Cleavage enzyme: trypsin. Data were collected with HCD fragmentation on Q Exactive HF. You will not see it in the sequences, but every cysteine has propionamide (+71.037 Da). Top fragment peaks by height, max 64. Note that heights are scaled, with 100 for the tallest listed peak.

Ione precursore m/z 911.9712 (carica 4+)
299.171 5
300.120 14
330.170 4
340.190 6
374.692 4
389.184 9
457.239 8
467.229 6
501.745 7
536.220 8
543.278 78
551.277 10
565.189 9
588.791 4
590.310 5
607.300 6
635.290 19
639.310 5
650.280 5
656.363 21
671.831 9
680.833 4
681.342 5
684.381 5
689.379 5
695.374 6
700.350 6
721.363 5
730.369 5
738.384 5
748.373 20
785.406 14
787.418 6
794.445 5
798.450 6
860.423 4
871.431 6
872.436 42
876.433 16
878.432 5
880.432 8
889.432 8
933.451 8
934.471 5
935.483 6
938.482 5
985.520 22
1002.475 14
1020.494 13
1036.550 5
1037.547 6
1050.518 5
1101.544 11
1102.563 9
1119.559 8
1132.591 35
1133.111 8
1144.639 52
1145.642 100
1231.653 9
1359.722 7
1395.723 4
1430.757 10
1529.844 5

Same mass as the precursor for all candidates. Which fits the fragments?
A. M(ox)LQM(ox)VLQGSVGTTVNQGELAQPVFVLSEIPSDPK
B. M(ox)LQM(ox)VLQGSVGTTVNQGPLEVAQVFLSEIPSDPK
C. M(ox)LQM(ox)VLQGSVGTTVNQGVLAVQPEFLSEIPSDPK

It is B, M(ox)LQM(ox)VLQGSVGTTVNQGPLEVAQVFLSEIPSDPK.

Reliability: 99%
Matched peaks: 543.278 y5, 872.436 y8, 1132.591 y10, 985.520 y9, 656.363 y6, 748.373 b6, 635.290 b5, 876.433 b7, 300.120 PSD internal, 785.406 y7, 1002.475 b9-H2O, 1020.494 b9, 1101.544 b10-H2O, 1430.757 y13, 1231.653 y11, 389.184 b3, 933.451 b8, 536.220 b4, 1119.559 b10, 1359.722 y12, 340.190 PLE internal, 684.381 b6-CH4SO, 299.171 LQG internal, 730.369 b6-H2O